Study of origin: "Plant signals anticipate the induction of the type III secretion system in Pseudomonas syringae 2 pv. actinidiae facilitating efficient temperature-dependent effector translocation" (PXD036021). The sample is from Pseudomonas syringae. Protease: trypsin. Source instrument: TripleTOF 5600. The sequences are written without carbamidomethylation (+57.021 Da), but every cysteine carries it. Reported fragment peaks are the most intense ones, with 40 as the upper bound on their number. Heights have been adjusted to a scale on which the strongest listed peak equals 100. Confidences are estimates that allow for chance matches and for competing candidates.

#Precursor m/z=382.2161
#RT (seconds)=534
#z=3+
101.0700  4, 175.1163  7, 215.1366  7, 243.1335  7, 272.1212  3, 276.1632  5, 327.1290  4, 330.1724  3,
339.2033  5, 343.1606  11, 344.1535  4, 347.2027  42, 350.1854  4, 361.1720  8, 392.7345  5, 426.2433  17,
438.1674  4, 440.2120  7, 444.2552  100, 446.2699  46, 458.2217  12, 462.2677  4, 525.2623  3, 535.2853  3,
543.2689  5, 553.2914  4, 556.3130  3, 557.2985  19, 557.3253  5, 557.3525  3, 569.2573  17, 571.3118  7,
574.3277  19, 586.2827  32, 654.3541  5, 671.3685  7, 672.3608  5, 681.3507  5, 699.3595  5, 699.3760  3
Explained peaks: 175.1163 = y1 +R; 276.1632 = y2 +T; 347.2027 = y3 +A; 446.2699 = y4 +V; 574.3277 = y5 +Q; 392.7345 = y7^2 +PL; 361.1720 = b4; 458.2217 = b5 +P; 571.3118 = b6 +L; 699.3595 = b7 +Q; 330.1724 = y3-17; 556.3130 = y5-18; 557.2985 = y5-17; 272.1212 = b3-18; 343.1606 = b4-18; 440.2120 = b5-18; 553.2914 = b6-18; 681.3507 = b7-18; 671.3685 = a7; 339.2033 = PLQ internal; 101.0700 = Imm-Q
Proposed peptide: TTSAPLQVATR - 0.99
Elemental formula: C48H85N15O17; Mass error: +1.5 ppm; Cleavages seen: 7 of 10; Precursor neutral mass: 1143.626 Da